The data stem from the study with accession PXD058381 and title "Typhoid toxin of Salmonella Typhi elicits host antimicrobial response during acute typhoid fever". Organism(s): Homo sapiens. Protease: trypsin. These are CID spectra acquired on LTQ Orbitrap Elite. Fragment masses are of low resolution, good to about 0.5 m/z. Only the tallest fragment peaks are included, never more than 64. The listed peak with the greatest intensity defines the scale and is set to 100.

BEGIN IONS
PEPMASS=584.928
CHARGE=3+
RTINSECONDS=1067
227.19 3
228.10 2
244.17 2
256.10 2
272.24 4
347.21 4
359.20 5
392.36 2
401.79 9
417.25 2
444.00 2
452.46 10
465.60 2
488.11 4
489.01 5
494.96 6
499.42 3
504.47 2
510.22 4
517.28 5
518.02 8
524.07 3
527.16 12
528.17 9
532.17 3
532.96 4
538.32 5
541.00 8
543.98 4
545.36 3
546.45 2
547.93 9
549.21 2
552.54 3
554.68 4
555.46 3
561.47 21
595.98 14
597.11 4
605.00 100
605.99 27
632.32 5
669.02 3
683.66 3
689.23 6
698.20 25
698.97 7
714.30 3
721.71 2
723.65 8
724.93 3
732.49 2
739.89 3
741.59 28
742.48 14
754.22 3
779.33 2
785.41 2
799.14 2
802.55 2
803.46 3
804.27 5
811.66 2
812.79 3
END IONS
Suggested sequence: C(pyrocam)QSWSSMTPHRHQK (confidence 75%)
Observed mass: 1751.762 Da
Peaks accounted for: 802.55 y6 | 401.79 y6^2+ | 452.46 y7^2+ | 518.02 y8^2+ | 561.47 y9^2+ | 605.00 y10^2+ | 698.20 y11^2+ | 741.59 y12^2+ | 272.24 b2 | 359.20 b3 | 545.36 b4 | 632.32 b5 | 595.98 y10-H2O^2+ | 527.16 b4-H2O | 244.17 a2